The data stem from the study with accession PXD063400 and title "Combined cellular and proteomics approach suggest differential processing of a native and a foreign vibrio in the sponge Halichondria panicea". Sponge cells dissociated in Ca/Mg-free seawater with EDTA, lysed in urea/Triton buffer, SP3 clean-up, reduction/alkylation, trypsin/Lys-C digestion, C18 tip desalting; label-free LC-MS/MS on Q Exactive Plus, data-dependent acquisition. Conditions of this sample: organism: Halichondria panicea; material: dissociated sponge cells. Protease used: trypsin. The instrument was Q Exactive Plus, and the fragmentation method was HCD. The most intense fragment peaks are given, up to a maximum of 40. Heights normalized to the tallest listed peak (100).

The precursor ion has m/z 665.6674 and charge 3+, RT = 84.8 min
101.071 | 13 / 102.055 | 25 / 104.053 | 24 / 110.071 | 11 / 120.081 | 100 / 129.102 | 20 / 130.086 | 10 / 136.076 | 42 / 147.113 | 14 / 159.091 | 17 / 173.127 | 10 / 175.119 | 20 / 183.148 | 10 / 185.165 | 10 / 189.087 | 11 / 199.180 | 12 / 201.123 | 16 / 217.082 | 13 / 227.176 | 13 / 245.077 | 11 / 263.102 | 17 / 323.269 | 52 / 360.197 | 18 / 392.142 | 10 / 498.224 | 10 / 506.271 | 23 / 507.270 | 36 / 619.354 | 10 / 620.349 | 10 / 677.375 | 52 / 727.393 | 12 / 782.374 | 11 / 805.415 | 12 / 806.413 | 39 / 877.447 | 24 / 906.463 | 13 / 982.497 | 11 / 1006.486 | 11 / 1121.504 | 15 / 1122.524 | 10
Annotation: no ion series assigned
Best match: no reliable match
Observed mass: 1993.980 Da